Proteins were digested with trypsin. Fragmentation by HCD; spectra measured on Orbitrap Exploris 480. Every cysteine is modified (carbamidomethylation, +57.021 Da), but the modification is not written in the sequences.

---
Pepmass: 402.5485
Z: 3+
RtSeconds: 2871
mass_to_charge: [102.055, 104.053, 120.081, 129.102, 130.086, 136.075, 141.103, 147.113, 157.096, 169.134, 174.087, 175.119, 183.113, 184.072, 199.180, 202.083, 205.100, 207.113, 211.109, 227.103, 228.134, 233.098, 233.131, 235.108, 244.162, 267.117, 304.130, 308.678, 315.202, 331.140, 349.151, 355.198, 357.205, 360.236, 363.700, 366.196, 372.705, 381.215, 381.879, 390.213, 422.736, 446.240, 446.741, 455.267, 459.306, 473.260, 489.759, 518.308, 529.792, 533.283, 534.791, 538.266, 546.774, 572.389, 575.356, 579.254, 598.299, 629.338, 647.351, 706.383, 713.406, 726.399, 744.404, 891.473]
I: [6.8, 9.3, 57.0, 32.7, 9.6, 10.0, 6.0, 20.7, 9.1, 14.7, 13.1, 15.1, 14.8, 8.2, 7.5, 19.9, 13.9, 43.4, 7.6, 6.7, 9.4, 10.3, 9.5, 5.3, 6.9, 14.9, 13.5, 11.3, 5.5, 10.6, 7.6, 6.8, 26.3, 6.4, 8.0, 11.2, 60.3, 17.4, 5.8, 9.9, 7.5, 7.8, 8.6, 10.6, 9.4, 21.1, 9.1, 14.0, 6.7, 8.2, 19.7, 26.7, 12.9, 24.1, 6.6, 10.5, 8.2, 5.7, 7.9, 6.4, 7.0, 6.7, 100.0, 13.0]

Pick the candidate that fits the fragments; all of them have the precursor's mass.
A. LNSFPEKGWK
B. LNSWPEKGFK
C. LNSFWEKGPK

Answer: A, LNSFPEKGWK. Matched fragment ions of the b and y series: 11 for A, 7 for B and 9 for C.

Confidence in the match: 99%
Annotation: immonium E = 102.055 | immonium F = 120.081 | y1-H2O = 129.102 | y1-NH3 = 130.086 | y1 = 147.113 | internal NS-CO = 174.087 | internal NS-H2O = 184.072 | internal NS = 202.083 | internal SF-CO = 207.113 | b2-NH3 = 211.109 | internal PE = 227.103 | b2 = 228.134 | internal SF = 235.108 | internal NSF-H2O = 331.140 | internal NSF = 349.151 | internal PEK = 355.198 | y6-H2O^2 = 363.700 | y6^2 = 372.705 | y3 = 390.213 | y7^2 = 446.240 | y7^2 M+1 = 446.741 | y8^2 = 489.759 | y4 = 518.308 | y9-NH3^2 = 538.266 | y9^2 = 546.774 | internal PEKGW = 598.299 | y5-H2O = 629.338 | y5 = 647.351 | y6-H2O = 726.399 | y6 = 744.404 | y7 = 891.473